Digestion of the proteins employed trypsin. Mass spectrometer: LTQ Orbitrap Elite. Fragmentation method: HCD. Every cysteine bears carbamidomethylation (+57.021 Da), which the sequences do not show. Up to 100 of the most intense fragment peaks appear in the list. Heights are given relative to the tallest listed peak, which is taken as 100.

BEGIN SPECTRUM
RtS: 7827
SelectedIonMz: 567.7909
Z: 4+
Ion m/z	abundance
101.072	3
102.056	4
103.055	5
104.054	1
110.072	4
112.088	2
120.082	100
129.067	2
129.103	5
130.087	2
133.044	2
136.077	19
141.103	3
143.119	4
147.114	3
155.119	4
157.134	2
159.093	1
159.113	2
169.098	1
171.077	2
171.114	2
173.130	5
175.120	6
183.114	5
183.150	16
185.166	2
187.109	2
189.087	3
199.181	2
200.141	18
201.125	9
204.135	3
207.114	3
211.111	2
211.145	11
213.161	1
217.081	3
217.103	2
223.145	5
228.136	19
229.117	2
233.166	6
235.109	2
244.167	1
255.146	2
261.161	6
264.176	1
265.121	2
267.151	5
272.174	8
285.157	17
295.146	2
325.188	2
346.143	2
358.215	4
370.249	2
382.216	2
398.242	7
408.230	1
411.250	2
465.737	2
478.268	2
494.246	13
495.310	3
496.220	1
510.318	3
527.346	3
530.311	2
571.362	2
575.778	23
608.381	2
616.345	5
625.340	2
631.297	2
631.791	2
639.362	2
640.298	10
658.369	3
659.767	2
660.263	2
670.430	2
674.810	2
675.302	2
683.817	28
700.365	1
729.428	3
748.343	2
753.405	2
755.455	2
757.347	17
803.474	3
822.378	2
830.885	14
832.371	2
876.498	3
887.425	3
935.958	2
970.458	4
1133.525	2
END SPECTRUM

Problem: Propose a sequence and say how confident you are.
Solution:
* NLGIPIFFSEYGCNEVRPR - 99%

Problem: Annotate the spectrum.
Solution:
120.082 → F immonium
683.817 → y_11++
575.778 → y_9++
136.077 → Y immonium
228.136 → b_2
200.141 → a_2
757.347 → y_12++
285.157 → b_3
183.150 → IP-CO internal
830.885 → y_13++
494.246 → y_8++
211.145 → IP internal
640.298 → y_10++
272.174 → y_2
398.242 → b_4
175.120 → y_1
261.161 → IF internal
233.166 → IF-CO internal
267.151 → FF-CO internal
102.056 → E immonium
358.215 → PIF internal
970.458 → y_8-NH3
143.119 → LG-CO internal
217.081 → SE internal
527.346 → y_4
887.425 → y_14++
189.087 → SE-CO internal
207.114 → FS-CO internal
510.318 → y_4-NH3
211.111 → b_2-NH3
411.250 → y_3-NH3
608.381 → b_6
112.088 → R-NH3 immonium
675.302 → y_11-NH3++
255.146 → y_2-NH3
133.044 → C(cam) immonium
822.378 → y_13-NH3++
370.249 → a_4
674.810 → y_11-H2O++
235.109 → FS internal
753.405 → y_6-NH3
295.146 → FF internal
631.297 → y_10-H2O++
935.958 → y_15++
465.737 → y_7++
1133.525 → y_9-NH3
478.268 → b_5-NH3
748.343 → y_12-H2O++
755.455 → b_7
631.791 → y_10-NH3++
171.114 → LG internal
639.362 → y_5-NH3
264.176 → y_4++
408.230 → IFF internal